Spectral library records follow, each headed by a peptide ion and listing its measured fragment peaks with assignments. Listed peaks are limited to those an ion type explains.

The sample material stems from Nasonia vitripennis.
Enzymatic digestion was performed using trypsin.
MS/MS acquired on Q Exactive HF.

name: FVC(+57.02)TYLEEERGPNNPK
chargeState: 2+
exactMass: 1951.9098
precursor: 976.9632
mz_array: [147.112,219.149,226.155,244.165,247.144,407.179,425.147,490.212,508.217,626.330,653.273,782.428,845.382,853.894,903.425,911.470,967.960,968.454,1023.490,1040.507,1152.525,1169.553,1265.623,1282.640,1327.599,1428.676,1445.706,1546.744,1595.715,1706.781,1709.761]
intensity_array: [17,69,21,100,48,48,19,17,20,33,20,33,18,99,23,36,30,59,17,56,24,84,23,89,21,17,49,45,20,34,72]
annotation: ["y1","a2","y2-H2O","y2","b2","b3","internal C(+57.02)TY","b4-H2O","b4","y6","b5-H2O","y7","y14-NH3(2+)","y14(2+)","y15(2+)","y8","p-H2O(2+)","p-NH3(2+)","y9-NH3","y9","y10-NH3","y10","y11-NH3","y11","b10","y12-NH3","y12","y13","b13","y14","b14"]
Confidence: 0.99

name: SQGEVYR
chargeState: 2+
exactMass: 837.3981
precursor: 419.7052
mz_array: [60.045,72.082,136.076,175.119,199.071,216.097,321.156,338.182,367.185,437.249,623.315]
intensity_array: [55,18,70,75,15,52,15,47,15,25,100]
annotation: ["a1","Imm-V","Imm-Y","y1","b2-NH3","b2","y2-NH3","y2","y6-H2O(2+)","y3","y5"]
Confidence: 0.98